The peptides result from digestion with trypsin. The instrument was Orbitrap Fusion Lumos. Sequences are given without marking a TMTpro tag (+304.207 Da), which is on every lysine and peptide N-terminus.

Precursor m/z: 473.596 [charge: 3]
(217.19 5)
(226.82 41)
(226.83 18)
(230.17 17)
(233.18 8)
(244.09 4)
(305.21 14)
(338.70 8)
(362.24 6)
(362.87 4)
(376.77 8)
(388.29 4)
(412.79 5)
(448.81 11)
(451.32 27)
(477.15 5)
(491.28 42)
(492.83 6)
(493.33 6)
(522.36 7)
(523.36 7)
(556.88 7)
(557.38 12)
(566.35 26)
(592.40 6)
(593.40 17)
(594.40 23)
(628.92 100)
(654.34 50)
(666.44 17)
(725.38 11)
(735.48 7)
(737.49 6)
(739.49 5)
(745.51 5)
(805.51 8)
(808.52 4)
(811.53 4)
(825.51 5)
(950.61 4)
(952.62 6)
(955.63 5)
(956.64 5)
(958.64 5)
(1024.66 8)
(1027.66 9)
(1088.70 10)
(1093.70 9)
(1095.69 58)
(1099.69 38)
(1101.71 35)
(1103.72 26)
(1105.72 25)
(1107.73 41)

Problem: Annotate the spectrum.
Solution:
y1+ +K 451.32
y2+ +D 566.35
b1+ +G 362.24
b2+ +E 491.28
b3+ +Y 654.34
b4+ +A 725.38
y3-H2O++ 338.70
whole tag 305.21

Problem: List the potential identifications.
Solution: GEYAQDK
Confidence in the match: 99%

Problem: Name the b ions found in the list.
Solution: b1, b2, b3 and b4.

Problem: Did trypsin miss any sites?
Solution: It has none.

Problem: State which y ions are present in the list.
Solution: y1 and y2.

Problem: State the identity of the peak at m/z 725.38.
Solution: m/z 725.38, ion b4+, the first 4 residues (GEYA), charge 1+.